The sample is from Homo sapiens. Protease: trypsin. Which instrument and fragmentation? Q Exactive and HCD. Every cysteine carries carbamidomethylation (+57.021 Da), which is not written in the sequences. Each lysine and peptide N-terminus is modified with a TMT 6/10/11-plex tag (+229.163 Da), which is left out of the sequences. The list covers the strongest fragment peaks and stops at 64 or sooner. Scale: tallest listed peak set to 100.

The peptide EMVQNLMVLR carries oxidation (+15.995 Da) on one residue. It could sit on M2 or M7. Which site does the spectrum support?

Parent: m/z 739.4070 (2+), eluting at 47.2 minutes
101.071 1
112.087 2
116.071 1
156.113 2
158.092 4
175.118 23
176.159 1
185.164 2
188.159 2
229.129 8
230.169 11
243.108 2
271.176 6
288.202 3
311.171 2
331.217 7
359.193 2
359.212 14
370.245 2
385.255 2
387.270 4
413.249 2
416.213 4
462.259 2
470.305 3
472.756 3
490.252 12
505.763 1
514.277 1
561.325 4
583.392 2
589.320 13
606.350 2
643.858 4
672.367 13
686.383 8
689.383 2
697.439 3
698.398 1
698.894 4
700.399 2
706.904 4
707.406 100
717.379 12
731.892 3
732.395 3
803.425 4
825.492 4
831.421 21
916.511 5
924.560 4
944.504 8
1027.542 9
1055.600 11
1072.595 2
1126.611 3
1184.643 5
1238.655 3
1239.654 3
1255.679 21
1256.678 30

The modification lies on M7, hence EMVQNLM(+15.99)VLR. Modification at M7 explains b2 at 490.252, b3 at 589.320 and b5 at 831.421; modification at M2 does not.

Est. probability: 0.99
Marked peaks: 175.118 [y1 +R] | 288.202 [y2 +L] | 387.270 [y3 +V] | 359.212 [b1 +E] | 490.252 [b2 +M] | 589.320 [b3 +V] | 717.379 [b4 +Q] | 831.421 [b5 +N] | 944.504 [b6 +L] | 158.092 [y1-NH3] | 271.176 [y2-NH3] | 370.245 [y3-NH3] | 470.305 [y4-CH4SO] | 583.392 [y5-CH4SO] | 825.492 [y7-CH4SO] | 924.560 [y8-CH4SO] | 1055.600 [y9-CH4SO] | 1027.542 [b7-CH4SO] | 1126.611 [b8-CH4SO] | 331.217 [a1] | 462.259 [a2] | 561.325 [a3] | 689.383 [a4] | 803.425 [a5] | 916.511 [a6] | 707.406 [parent-CH4SO^2+] | 101.071 [Q immonium] | 112.087 [R-NH3 immonium] | 230.169 [cleaved tag]